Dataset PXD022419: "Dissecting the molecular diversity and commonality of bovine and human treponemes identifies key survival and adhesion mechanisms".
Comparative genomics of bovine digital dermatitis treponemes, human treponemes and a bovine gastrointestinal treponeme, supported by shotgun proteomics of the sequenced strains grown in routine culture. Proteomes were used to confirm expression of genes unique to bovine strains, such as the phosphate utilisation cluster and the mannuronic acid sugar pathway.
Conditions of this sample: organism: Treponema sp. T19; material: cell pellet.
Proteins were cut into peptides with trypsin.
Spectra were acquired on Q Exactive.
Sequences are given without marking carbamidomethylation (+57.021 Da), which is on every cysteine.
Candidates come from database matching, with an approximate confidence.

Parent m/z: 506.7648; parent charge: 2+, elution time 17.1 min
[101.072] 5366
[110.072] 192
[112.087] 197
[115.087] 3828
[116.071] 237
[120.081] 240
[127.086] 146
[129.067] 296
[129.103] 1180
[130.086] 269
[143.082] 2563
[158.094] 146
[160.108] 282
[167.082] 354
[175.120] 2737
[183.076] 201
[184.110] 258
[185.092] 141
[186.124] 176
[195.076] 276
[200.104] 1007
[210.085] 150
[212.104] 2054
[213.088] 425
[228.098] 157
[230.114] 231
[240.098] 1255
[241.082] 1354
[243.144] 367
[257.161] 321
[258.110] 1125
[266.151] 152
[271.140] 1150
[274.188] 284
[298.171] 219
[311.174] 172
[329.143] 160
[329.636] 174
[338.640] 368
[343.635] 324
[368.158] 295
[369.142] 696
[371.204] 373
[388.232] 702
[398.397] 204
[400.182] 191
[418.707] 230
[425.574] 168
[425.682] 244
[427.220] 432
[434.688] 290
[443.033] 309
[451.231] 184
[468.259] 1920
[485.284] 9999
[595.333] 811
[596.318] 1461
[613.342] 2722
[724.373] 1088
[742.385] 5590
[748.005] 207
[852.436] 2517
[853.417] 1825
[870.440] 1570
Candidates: {"AAQEQPNVR": "99%"}
Modifications: none | Intensity explained: 82% | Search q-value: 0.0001 | Precursor neutral mass: 1011.515 Da | Order not fixed by the main ion series: none
Peak assignments:
[101.072] 5366 [immonium Q]
[110.072] 192 [?]
[112.087] 197 [immonium R-NH3]
[115.087] 3828 [a2]
[116.071] 237 [?]
[120.081] 240 [?]
[127.086] 146 [?]
[129.067] 296 [?]
[129.103] 1180 [?]
[130.086] 269 [?]
[143.082] 2563 [b2]
[158.094] 146 [y1-NH3]
[160.108] 282 [?]
[167.082] 354 [?]
[175.120] 2737 [y1]
[183.076] 201 [?]
[184.110] 258 [PN-CO internal]
[185.092] 141 [?]
[186.124] 176 [?]
[195.076] 276 [?]
[200.104] 1007 [AQ internal]
[210.085] 150 [?]
[212.104] 2054 [PN internal]
[213.088] 425 [?]
[228.098] 157 [?]
[230.114] 231 [QE-CO internal]
[240.098] 1255 [QE-H2O internal]
[241.082] 1354 [?]
[243.144] 367 [y4^2+]
[257.161] 321 [y2-NH3]
[258.110] 1125 [QE internal]
[266.151] 152 [?]
[271.140] 1150 [b3]
[274.188] 284 [y2]
[298.171] 219 [?]
[311.174] 172 [PNV internal]
[329.143] 160 [?]
[329.636] 174 [?]
[338.640] 368 [?]
[343.635] 324 [?]
[368.158] 295 [?]
[369.142] 696 [?]
[371.204] 373 [y3-NH3]
[388.232] 702 [y3]
[398.397] 204 [?]
[400.182] 191 [b4]
[418.707] 230 [?]
[425.574] 168 [?]
[425.682] 244 [?]
[427.220] 432 [?]
[434.688] 290 [?]
[443.033] 309 [?]
[451.231] 184 [?]
[468.259] 1920 [y4-NH3]
[485.284] 9999 [y4]
[595.333] 811 [?]
[596.318] 1461 [y5-NH3]
[613.342] 2722 [y5]
[724.373] 1088 [y6-H2O]
[742.385] 5590 [y6]
[748.005] 207 [?]
[852.436] 2517 [y7-H2O]
[853.417] 1825 [y7-NH3]
[870.440] 1570 [y7]